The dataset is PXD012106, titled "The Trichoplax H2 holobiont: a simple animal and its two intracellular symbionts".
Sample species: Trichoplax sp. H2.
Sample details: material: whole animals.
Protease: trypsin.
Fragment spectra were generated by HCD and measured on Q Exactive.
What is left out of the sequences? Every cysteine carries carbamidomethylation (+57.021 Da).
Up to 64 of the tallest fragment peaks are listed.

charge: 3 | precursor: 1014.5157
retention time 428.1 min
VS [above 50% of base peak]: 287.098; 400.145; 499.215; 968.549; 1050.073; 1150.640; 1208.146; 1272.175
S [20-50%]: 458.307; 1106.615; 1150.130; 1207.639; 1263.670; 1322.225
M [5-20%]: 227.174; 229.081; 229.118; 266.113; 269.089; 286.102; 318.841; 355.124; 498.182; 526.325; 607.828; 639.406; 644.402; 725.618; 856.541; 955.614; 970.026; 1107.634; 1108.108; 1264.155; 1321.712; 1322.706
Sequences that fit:
* [+42.0106]-ADGNVEDSIYPIAVLIDELRNEDVALR, probability 90%
Modified residues: acetylation on the N-terminus
Chemical formula: C132H213N35O47
Mass error: -3.3 ppm
Intensity explained: 85%
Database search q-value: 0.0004
Source protein: Phosphatase PP2A regulatory subunit A/Splicing factor 3B subunit 1-like HEAT repeat domain-containing protein (TRIADDRAFT_35913, B3RW79)
Precursor neutral mass: 3040.525 Da
Assignments:
227.174	internal LI
229.081	b2
229.118	internal VE
286.102	b3
287.098	internal DGN
400.145	b4
458.307	y4
499.215	b5
607.828	y10^2
968.549	y17^2
1050.073	y18^2
1106.615	y19^2
1150.130	y20^2
1150.640	y20^2 iso1
1207.639	y21^2
1208.146	y21^2 iso1
1263.670	y22-17^2
1272.175	y22^2
1321.712	y23^2
1322.225	y23^2 iso1